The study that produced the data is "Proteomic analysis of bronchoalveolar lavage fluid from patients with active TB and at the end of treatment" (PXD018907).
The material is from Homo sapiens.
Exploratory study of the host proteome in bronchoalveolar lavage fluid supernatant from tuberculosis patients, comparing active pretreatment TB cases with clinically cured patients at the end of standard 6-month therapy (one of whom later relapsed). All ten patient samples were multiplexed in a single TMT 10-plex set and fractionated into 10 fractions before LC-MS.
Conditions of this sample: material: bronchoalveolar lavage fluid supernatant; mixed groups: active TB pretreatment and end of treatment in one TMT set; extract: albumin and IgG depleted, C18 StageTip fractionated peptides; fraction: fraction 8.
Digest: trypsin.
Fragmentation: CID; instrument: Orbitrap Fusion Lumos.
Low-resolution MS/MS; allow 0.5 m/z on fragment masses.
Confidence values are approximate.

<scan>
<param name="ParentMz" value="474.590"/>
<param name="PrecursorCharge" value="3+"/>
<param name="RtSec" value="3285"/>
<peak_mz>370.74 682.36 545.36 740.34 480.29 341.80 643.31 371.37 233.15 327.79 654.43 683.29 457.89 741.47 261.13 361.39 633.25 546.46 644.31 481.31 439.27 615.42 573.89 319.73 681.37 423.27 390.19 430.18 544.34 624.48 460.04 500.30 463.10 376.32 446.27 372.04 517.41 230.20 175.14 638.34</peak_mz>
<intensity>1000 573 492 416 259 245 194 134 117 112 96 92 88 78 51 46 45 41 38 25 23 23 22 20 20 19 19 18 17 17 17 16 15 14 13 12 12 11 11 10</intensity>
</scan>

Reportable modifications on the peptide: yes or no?
Yes, the peptide has a TMT 6/10/11-plex tag on the N-terminus.

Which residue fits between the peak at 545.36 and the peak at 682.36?
The difference is 137.00, which corresponds to histidine (H), residue mass 137.06.

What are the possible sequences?
(tmt)-MLAHPYGFTR
Est. probability: 0.99

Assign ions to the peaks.
b4²⁺ (341.80), y6²⁺ (370.74), y7²⁺ (439.27), y4 (480.29), y4 isotope (481.31), b3 (545.36), b3 isotope (546.46), b8²⁺ (573.89), b9-H2O²⁺ (615.42), y5 (643.31), y5 isotope (644.31), a4 (654.43), b4 (682.36), b4 isotope (683.29), y6 (740.34), y6 isotope (741.47)

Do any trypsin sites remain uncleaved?
There are none.